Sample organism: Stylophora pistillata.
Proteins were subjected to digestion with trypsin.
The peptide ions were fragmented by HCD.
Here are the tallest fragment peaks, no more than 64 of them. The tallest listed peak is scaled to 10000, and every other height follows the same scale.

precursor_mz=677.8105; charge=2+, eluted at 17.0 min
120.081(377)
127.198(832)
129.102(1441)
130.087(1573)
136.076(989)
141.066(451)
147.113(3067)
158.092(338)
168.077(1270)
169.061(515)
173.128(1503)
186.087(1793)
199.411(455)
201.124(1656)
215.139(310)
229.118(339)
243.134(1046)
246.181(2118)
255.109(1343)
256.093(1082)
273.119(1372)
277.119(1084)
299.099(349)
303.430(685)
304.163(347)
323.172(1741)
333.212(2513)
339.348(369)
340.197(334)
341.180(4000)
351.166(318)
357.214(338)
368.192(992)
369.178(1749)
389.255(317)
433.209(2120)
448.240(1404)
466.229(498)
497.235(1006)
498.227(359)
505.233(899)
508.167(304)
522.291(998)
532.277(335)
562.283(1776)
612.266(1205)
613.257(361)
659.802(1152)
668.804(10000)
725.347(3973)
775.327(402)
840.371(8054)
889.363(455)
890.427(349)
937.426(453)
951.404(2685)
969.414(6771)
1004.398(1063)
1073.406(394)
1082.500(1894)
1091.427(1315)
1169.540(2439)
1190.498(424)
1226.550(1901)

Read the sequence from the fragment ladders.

Taking the precursor at m/z 677.8105 with its charge of 2+, we get a neutral mass of 1353.606 Da.

In the y series, reading runs from the C-terminus and begins at water plus a proton (19.018):
y1 147.113: +128.095 = K
y2 246.181: +99.068 = V
y3 333.212: +87.031 = S
y4 448.240: +115.028 = D
y5 562.283: +114.043 = N
y6 725.347: +163.064 = Y
y7 840.371: +115.024 = D
y8 969.414: +129.043 = E
y9 1082.500: +113.086 = L/I
y10 1169.540: +87.040 = S
y11 1226.550: +57.010 = G
Taking the last y ion from MH+ leaves 128.06 = Q

Starting from a proton (1.007), the b series reads from the N-terminus:
b2 186.087: +185.080 = a gap that may be A + N, or G + Q (this step gives no order)
b3 273.119: +87.032 = S

Sequence matched: QGSLEDYNDSVK (theoretical mass 1353.605 Da). Caveat: nothing in these steps tells L from I.

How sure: 99%
Ions assigned: 129.102 y1-H2O, 130.087 y1-NH3, 136.076 immonium Y, 147.113 y1, 158.092 a2, 168.077 b2-H2O, 169.061 b2-NH3, 173.128 internal-SL-CO, 186.087 b2, 201.124 internal-SL, 215.139 internal-LE-CO, 243.134 internal-LE, 246.181 y2, 255.109 b3-H2O, 256.093 b3-NH3, 273.119 b3, 333.212 y3, 368.192 b4-H2O, 369.178 b4-NH3, 448.240 y4, 497.235 b5-H2O, 508.167 internal-DYND, 562.283 y5, 612.266 b6-H2O, 668.804 parent-H2O++, 725.347 y6, 775.327 b7-H2O, 840.371 y7, 889.363 b8-H2O, 951.404 y8-H2O, 969.414 y8, 1004.398 b9-H2O, 1082.500 y9, 1091.427 b10-H2O, 1169.540 y10, 1190.498 b11-H2O, 1226.550 y11